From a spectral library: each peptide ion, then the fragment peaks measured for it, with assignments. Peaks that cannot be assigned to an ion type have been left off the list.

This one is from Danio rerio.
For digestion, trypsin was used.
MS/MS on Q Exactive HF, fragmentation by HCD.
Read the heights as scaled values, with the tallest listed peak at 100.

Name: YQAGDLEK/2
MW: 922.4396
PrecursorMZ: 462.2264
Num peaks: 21
129.1027 16 y1-H2O
130.0868 7 y1-NH3
136.0761 100 imm. Y
147.1131 13 y1
215.1391 2 int LE-CO
243.1346 3 int LE
244.0937 6 int AGD
258.1452 8 y2-H2O
275.1026 8 b2-NH3
276.1557 8 y2
292.1298 16 b2
357.1765 3 int AGDL
371.6910 8 y7-H2O²⁺
372.1873 3 y7-NH3²⁺
389.2392 10 y3
504.2614 2 y4
561.2905 12 y5
632.3262 58 y6
742.3660 3 y7-H2O
743.3597 28 y7-NH3
760.3875 7 y7
Chance of being right: 0.99

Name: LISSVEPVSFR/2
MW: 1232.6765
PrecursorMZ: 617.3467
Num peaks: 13
120.0813 20 imm. F
175.1190 16 y1
199.1810 79 a2
227.1765 24 b2
303.1758 8 y5²⁺
314.2102 5 b3
588.3101 7 y5-NH3
605.3440 36 y5
734.3888 25 y6
833.4506 14 y7
920.4839 17 y8
1007.5179 100 y9
1120.6028 6 y10
Chance of being right: 0.99

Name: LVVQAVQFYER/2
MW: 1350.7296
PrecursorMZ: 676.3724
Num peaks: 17
120.0814 72 imm. F
136.0760 67 imm. Y
175.1198 54 y1
185.1656 100 a2
213.1605 94 b2
299.1724 20 int VQA
312.2277 15 b3
511.7606 12 y8-H2O²⁺
512.2565 16 y8-NH3²⁺
520.7676 12 y8²⁺
614.2921 19 y4
742.3517 36 y5
841.4205 60 y6
912.4608 94 y7
1023.4929 18 y8-NH3
1040.5249 90 y8
1139.5947 60 y9
Chance of being right: 0.99

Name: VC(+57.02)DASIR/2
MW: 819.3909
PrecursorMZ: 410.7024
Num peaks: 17
131.0820 5 int AS-CO
133.0432 10 imm. C(cam)
158.0930 5 y1-NH3
159.0768 8 int AS
175.1195 26 y1
201.1240 4 int SI
232.1129 10 a2
260.1070 14 b2
276.0650 7 int C(+57.02)D
288.2045 5 y2
352.1649 5 y6-H2O²⁺
361.1679 10 y6²⁺
375.2354 13 y3
446.2730 53 y4
544.2768 4 y5-NH3
561.3008 100 y5
721.3315 100 y6
Chance of being right: 0.99

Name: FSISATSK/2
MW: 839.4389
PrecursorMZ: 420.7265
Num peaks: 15
120.0813 100 imm. F
129.1026 34 y1-H2O
130.0864 11 y1-NH3
147.1133 16 y1
173.1294 6 int SI-CO
201.1248 4 int SI
207.1133 19 a2
217.1181 10 y2-NH3
234.1452 6 y2
235.1080 13 b2
335.1938 9 y3
406.2300 9 y4
493.2648 25 y5
606.3487 25 y6
693.3771 25 y7
Chance of being right: 0.99